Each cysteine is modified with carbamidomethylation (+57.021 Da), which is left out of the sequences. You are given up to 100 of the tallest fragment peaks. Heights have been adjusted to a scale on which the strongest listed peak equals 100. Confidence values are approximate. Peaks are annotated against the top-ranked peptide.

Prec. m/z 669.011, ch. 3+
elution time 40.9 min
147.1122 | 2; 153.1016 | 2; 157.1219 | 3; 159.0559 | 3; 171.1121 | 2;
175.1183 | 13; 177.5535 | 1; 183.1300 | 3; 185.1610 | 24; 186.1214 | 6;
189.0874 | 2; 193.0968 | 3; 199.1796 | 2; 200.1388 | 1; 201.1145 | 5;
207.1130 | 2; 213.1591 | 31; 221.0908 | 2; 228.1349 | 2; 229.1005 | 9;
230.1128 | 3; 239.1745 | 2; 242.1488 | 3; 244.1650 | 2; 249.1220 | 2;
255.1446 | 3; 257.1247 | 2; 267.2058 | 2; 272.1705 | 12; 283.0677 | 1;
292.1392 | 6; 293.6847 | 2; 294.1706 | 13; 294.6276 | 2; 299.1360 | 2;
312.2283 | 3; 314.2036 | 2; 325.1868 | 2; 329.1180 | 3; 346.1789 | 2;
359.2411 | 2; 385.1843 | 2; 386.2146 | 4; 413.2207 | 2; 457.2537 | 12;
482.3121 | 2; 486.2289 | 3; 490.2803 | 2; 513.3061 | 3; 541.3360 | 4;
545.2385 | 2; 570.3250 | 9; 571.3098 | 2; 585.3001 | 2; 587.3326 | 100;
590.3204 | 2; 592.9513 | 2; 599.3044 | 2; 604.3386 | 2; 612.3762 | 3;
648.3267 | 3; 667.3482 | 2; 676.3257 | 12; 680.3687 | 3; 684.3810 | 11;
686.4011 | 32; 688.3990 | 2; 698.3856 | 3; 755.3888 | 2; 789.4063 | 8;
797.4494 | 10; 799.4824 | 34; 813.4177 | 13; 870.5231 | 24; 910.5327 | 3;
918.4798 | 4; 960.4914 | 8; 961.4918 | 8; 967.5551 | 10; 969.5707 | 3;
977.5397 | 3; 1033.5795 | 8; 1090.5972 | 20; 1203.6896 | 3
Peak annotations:
- a2, 171.1121
- y1, 175.1183
- y2-17, 255.1446
- y2, 272.1705
- y3, 386.2146
- y4, 457.2537
- b5-18, 545.2385
- y5, 570.3250
- y6-17, 667.3482
- b6, 676.3257
- y6, 684.3810
- b7, 789.4063
- y7, 813.4177
- y8, 960.4914
- y8 13C, 961.4918
Match: TPNSYILQQFENLANPR (99%)
Mods: none | Share of listed intensity explained: 20% | Bond coverage: 10 of 16 | Order not fixed by the main ion series: T1-I6

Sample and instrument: The sample derives from Musa AAB Group. Lyophilized fruit pulp; phenol extraction with ammonium acetate precipitation; 20 µg protein trypsin digested, C18 spin column cleanup; Ultimate 3000 UPLC with Q Exactive Orbitrap; label-free quantification in Progenesis with Mascot search. Sample conditions: material: fruit pulp; extract: phenol extraction, ammonium acetate precipitation, tryptic digest. Proteins were digested with trypsin. The experiment used Q Exactive as its mass spectrometer.